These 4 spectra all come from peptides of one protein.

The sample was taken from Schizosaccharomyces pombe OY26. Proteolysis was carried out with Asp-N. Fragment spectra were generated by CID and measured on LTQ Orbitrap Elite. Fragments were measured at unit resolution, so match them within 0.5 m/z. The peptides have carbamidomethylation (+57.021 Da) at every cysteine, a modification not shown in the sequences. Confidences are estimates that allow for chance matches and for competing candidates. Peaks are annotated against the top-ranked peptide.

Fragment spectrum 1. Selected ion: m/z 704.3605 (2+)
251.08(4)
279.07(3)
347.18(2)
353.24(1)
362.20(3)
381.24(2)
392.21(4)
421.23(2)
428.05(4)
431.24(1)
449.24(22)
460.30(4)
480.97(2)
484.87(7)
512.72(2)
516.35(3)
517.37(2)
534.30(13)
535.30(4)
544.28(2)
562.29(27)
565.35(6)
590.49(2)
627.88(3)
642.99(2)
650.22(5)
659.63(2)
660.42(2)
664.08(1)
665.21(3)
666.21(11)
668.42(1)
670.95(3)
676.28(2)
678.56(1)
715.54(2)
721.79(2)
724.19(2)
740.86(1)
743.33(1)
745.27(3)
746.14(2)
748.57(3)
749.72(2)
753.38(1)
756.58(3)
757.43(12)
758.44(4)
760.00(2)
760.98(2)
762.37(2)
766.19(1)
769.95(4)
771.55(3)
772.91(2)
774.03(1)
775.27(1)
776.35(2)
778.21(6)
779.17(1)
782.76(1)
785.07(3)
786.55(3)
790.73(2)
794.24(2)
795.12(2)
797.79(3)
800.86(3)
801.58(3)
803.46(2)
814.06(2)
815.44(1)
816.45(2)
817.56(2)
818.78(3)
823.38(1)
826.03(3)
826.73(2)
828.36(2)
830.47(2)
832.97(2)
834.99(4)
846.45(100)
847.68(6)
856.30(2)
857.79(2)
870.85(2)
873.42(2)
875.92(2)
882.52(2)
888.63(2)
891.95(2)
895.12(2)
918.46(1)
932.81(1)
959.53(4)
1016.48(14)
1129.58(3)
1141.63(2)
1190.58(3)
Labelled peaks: 846.45 [y_8], 562.29 [b_5], 449.24 [b_4], 1016.48 [y_10], 534.30 [a_5], 565.35 [y_11^2], 959.53 [y_9], 535.30 [y_5], 460.30 [y_4-18], 251.08 [a_2], 392.21 [b_3], 758.44 [b_7], 279.07 [b_2], 1129.58 [y_11], 1190.58 [b_11], 544.28 [b_5-18], 828.36 [y_8-18], 873.42 [b_8]
Putative peptide: DYLGIPVDGPYKA, confident, 99%

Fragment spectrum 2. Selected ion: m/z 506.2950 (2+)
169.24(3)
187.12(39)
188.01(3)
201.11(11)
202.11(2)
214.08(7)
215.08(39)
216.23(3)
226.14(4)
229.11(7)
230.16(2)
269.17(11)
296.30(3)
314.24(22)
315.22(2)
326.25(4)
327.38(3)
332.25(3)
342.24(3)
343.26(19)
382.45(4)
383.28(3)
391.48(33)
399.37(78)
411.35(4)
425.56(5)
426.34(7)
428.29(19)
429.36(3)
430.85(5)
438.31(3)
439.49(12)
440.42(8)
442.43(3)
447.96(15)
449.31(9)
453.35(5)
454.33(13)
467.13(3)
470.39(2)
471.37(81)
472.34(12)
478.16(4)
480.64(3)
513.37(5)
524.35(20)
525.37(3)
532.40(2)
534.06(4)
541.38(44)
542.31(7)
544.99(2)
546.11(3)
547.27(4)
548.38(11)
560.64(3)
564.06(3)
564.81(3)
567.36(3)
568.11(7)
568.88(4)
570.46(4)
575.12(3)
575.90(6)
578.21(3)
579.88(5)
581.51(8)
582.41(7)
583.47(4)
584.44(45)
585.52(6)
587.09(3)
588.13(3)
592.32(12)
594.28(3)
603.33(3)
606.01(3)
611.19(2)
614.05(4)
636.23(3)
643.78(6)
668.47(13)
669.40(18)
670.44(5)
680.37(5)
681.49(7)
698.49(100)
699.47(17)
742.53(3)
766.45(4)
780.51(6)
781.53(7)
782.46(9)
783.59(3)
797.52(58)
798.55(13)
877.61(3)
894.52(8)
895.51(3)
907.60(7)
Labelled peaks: 698.49 [y_6], 471.37 [y_4], 399.37 [y_7^2], 797.52 [y_7], 584.44 [y_5], 541.38 [b_5], 215.08 [b_2], 187.12 [a_2], 314.24 [b_3], 524.35 [b_5-17], 343.26 [y_3], 428.29 [b_4], 669.40 [b_6], 699.47 [y_6 iso1], 447.96 [b_8^2], 454.33 [y_4-17], 798.55 [y_7 iso1], 472.34 [y_4 iso1], 894.52 [b_8], 681.49 [y_6-17], 542.31 [b_5 iso1], 585.52 [y_5 iso1], 780.51 [y_7-17], 670.44 [b_6 iso1], 766.45 [b_7], 429.36 [b_4 iso1], 877.61 [b_8-17], 895.51 [b_8 iso1], 525.37 [b_5-17 iso1], 296.30 [b_3-18]
Putative peptide: DVVNIKPQV, confident, 99%

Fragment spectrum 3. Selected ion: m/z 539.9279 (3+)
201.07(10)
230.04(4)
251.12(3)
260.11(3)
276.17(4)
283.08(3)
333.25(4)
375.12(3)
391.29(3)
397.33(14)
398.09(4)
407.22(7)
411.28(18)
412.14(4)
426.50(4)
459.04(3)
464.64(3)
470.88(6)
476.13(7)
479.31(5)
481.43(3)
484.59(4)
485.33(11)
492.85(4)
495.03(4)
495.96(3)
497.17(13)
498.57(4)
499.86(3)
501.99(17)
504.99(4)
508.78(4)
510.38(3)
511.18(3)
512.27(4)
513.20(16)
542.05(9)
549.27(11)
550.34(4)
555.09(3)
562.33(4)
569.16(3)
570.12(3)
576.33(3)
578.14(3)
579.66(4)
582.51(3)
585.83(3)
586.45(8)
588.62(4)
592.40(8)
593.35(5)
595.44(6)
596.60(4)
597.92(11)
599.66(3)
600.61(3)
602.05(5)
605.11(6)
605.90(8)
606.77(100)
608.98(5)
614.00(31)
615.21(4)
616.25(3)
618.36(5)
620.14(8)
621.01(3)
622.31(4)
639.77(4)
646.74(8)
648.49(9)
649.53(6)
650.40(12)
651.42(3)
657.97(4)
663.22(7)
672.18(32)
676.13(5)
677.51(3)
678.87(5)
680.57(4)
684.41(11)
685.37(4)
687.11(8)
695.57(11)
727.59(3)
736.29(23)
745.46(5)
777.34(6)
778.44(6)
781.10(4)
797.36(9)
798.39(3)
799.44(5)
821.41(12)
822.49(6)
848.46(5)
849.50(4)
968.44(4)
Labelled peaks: 606.77 [b_10^2], 672.18 [b_11^2], 736.29 [b_12^2], 411.28 [b_7^2], 501.99 [y_12^3], 650.40 [y_5], 821.41 [b_7], 695.57 [y_11^2], 684.41 [b_6], 201.07 [a_2], 797.36 [y_6], 542.05 [b_9^2], 407.22 [y_3], 822.49 [b_7 iso1], 685.37 [b_6 iso1], 276.17 [y_2], 968.44 [b_8], 651.42 [y_5 iso1], 798.39 [y_6 iso1]
Putative peptide: DIIRGEHFNEMKE, confident, 99%

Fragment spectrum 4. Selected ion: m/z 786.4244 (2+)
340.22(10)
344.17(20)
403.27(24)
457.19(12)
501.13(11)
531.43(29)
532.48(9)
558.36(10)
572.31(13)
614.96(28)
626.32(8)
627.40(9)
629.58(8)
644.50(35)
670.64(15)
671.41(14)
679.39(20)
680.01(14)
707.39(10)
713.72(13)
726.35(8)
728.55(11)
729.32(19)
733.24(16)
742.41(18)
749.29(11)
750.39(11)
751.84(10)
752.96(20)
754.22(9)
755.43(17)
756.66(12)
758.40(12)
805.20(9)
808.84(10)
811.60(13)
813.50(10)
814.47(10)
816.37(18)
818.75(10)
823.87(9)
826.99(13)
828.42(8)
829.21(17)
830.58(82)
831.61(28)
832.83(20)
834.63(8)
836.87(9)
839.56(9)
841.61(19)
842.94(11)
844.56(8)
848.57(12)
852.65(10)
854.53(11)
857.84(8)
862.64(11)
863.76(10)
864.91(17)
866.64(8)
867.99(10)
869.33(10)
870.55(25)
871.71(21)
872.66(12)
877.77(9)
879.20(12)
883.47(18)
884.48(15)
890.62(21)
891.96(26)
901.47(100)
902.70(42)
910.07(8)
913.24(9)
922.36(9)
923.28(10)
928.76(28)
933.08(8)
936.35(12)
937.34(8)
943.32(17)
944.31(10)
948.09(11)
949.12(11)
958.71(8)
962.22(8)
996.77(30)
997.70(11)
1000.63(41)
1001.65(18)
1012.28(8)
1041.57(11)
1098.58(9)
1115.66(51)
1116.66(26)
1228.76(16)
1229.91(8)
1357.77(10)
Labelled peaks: 901.47 [y_8], 830.58 [y_7], 1115.66 [y_10], 1000.63 [y_9], 644.50 [y_6], 531.43 [y_5], 614.96 [y_11^2], 831.61 [y_7 iso1], 1116.66 [y_10 iso1], 403.27 [y_4], 344.17 [b_3], 679.39 [y_12^2], 742.41 [b_7], 1001.65 [y_9 iso1], 1228.76 [y_11], 671.41 [b_6], 572.31 [b_5], 457.19 [b_4], 1041.57 [b_9], 1357.77 [y_12], 558.36 [y_10^2], 813.50 [y_7-17], 627.40 [y_6-17], 532.48 [y_5 iso1], 1229.91 [y_11 iso1]
Putative peptide: DVEIDVAWLKANAK, confident, 99%

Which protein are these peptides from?
Adenosylhomocysteinase (pi047, O13639).

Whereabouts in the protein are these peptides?
DIIRGEHFNEMKE (281-293), DVEIDVAWLKANAK (304-317), DVVNIKPQV (318-326), DYLGIPVDGPYKA (416-428).

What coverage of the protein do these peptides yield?
Covered residues: 49/433 (11%).